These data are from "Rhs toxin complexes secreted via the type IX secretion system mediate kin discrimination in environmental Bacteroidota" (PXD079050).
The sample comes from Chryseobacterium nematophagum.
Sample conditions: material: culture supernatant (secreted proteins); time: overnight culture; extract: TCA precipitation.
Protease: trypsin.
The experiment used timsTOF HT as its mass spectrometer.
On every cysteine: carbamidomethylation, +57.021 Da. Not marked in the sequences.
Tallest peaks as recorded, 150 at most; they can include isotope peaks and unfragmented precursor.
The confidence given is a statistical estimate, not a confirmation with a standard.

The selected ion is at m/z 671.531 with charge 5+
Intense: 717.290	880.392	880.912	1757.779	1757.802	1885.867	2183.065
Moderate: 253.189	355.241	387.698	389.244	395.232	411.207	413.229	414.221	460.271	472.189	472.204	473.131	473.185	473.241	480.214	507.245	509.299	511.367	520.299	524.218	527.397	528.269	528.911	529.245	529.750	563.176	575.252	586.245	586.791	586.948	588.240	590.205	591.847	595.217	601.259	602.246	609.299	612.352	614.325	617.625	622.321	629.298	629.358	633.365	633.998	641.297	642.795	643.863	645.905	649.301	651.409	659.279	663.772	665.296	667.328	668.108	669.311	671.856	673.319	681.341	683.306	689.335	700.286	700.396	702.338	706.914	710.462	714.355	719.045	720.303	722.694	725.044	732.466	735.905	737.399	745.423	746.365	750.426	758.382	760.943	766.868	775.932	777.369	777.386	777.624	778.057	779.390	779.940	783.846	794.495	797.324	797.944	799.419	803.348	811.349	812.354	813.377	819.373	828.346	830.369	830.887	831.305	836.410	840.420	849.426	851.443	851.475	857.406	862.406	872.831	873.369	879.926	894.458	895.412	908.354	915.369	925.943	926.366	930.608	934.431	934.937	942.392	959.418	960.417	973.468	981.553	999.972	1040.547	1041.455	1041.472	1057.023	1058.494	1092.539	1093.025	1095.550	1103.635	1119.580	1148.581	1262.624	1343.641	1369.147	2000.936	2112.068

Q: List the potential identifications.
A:
- MNLDNELEVLALLQPEEWKDHFEFHTR, probability 99%

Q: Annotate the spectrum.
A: {"413.229": "y3", "472.204": "int(LDNE)", "588.240": "b5", "629.298": "y14+++", "689.335": "y5", "717.290": "b6", "812.354": "b7-H2O", "819.373": "y6-NH3", "830.369": "b7", "830.887": "y12++", "836.410": "y6", "934.431": "y14-H2O++", "934.937": "y14-NH3++", "942.392": "b8-NH3", "959.418": "b8", "973.468": "y7", "999.972": "y15++", "1041.472": "b9-NH3", "1058.494": "b9", "1148.581": "y18++", "1262.624": "y20++", "1757.802": "y13", "1885.867": "y14", "2112.068": "y16", "2183.065": "y17"}